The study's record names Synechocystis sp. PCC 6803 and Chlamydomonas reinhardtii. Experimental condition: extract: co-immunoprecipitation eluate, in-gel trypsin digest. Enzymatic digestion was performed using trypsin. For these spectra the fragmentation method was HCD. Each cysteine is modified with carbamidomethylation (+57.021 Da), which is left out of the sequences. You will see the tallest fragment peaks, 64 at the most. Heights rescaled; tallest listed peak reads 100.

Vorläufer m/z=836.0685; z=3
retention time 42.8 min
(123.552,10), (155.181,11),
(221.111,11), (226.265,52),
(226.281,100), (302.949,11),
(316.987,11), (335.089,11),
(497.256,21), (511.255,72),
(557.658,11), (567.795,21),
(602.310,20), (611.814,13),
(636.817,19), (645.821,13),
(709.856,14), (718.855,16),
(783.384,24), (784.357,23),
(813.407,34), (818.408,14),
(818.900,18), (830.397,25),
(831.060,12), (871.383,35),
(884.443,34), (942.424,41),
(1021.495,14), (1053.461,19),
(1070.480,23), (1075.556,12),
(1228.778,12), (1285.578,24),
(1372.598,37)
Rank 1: RLLEGEDAHLSSQQASGQSYSSR (90%)
Calculated monoisotopic mass: 2505.1844 Da
Intensity explained: 57%
Cleavages seen: 9 of 22
Source protein: Keratin, type I cytoskeletal 16 (KRT16, P08779)
Protein's organism: Homo sapiens
Observed mass: 2505.184 Da
Matched peaks:
784.36 → y7
871.38 → y8
942.42 → y9
1070.48 → y10
1285.58 → y12
1372.60 → y13
813.41 → b7
884.44 → b8
1021.50 → b9
511.26 → b9^2+
567.80 → b10^2+
718.86 → b13^2+
818.41 → b15^2+
1053.46 → y10-NH3
602.31 → b11-H2O^2+
645.82 → b12-H2O^2+
709.86 → b13-H2O^2+
830.40 → p-NH3^3+